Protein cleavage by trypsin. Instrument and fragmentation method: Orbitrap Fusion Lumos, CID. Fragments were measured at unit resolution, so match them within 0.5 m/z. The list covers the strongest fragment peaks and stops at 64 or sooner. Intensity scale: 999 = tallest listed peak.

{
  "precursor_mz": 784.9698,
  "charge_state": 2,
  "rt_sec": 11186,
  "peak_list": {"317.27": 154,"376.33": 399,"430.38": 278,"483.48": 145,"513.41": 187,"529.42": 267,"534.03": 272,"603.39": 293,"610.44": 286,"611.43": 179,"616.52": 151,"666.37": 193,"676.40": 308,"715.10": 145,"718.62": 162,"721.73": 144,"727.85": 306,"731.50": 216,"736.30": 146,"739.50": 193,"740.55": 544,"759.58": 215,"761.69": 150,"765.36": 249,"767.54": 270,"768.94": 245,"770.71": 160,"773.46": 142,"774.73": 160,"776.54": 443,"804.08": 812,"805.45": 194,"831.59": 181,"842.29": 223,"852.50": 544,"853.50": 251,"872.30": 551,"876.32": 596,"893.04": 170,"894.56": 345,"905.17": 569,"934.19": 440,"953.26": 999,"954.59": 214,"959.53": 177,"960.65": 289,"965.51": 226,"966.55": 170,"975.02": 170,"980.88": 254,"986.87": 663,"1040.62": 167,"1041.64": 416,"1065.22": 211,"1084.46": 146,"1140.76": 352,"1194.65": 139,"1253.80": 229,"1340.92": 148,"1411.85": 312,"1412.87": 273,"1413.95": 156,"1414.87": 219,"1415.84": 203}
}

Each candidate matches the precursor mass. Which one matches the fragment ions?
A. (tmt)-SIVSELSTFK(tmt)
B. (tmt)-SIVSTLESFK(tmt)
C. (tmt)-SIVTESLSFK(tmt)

B - (tmt)-SIVSTLESFK(tmt). The b and y ions that match come to 7 for A, 11 for B and 8 for C.

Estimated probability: 99%
Assigned peaks: y5 (852.50) | y1 (376.33) | y3 (610.44) | b2 (430.38) | b3 (529.42) | y5 13C (853.50) | y4 (739.50) | b7 (959.53) | y7 (1040.62) | b1 (317.27) | b4 (616.52)